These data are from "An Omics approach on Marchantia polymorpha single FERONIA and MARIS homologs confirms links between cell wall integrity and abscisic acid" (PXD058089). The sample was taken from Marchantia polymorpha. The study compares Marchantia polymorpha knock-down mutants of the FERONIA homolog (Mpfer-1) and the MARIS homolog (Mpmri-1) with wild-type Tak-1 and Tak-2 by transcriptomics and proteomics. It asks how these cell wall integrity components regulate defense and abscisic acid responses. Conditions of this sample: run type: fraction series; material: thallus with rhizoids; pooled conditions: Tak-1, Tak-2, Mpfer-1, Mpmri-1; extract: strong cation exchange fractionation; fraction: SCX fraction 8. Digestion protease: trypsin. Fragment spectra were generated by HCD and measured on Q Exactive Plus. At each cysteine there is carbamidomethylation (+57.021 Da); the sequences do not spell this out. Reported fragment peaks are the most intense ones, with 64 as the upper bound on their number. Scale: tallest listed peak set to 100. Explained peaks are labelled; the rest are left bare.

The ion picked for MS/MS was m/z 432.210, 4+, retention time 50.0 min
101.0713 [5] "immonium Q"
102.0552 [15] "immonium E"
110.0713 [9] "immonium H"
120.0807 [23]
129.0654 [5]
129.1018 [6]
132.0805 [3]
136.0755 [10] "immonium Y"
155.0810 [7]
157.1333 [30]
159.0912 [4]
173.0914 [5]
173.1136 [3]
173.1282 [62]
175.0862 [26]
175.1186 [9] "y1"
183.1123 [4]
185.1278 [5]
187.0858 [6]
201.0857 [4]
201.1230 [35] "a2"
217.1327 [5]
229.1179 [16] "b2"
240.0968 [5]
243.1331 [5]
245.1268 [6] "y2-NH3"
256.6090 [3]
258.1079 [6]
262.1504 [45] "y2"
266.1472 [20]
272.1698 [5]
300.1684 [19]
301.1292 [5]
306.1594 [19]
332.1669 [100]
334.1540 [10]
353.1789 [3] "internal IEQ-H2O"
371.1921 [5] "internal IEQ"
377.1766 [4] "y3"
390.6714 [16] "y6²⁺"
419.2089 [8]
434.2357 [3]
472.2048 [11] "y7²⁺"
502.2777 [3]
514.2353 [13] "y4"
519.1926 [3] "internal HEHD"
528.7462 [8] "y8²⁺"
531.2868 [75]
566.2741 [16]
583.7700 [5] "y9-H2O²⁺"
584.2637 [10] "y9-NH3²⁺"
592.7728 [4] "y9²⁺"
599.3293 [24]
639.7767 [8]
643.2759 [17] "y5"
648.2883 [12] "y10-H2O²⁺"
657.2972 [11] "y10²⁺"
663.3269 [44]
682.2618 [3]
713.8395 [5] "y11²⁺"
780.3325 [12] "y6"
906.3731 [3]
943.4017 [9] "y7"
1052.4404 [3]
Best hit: VEAIEQIYHEHDSR
Match probability: 99%
Elemental formula: C74H112N22O26; Calculated monoisotopic mass: 1724.8118 Da; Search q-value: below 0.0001